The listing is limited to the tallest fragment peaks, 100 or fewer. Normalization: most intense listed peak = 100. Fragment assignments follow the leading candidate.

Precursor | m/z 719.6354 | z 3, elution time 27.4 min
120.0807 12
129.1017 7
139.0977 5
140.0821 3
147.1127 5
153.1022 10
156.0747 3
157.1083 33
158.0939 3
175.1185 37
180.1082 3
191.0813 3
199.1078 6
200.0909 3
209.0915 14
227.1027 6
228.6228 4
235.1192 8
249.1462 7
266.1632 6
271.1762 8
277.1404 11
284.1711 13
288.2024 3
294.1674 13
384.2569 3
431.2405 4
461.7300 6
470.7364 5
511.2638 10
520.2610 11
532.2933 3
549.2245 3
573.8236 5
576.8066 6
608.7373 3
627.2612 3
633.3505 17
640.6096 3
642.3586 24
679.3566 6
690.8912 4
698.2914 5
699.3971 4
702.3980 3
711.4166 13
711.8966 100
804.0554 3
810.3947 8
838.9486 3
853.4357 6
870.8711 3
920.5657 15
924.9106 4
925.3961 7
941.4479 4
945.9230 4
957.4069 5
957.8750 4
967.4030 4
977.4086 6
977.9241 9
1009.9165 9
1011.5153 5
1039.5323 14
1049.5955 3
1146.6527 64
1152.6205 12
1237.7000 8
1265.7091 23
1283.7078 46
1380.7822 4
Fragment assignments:
  209.0915 b(2)-H2O
  284.1711 y(2)
  120.0807 imm(F)
  810.3947 y(6)
  129.1017 y(1)-H2O
  679.3566 y(5)
  266.1632 y(2)-H2O
  199.1078 a(2)
  227.1027 b(2)
  147.1127 y(1)
  941.4479 y(7)
  431.2405 y(3)
  532.2933 y(4)
  608.7373 b(10)++
Sequence: [+42.0106]-PSQM[+15.9949]EHAM[+15.9949]ETMMFTFHK (confidence 85%); another sequence or form (confidence 15%)
Calculated mass: 2155.8835 Da
Error: +0.4 ppm
Share of listed intensity explained: 13%
Organism: Homo sapiens
Apparently also in the isolation window: RHPEYAVSVLLR (2+), giving y(1) 175.1185, y(2) 288.2024, b(2) 294.1674, b(4) 520.2610, b(7) 853.4357, b(9) 1039.5323, y(9) 1049.5955, y(10) 1146.6527, b(10) 1152.6205, b(11) 1265.7091, y(11) 1283.7078

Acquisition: The origin of the sample is Homo sapiens. The sample: strain: A431; treatment: BH3-mimetic cocktail (ABT-737 plus S63845); dose: 2.5 µM ABT-737, 0.5 µM S63845. Digestion was done with trypsin. Spectra were recorded on Orbitrap Eclipse using HCD fragmentation.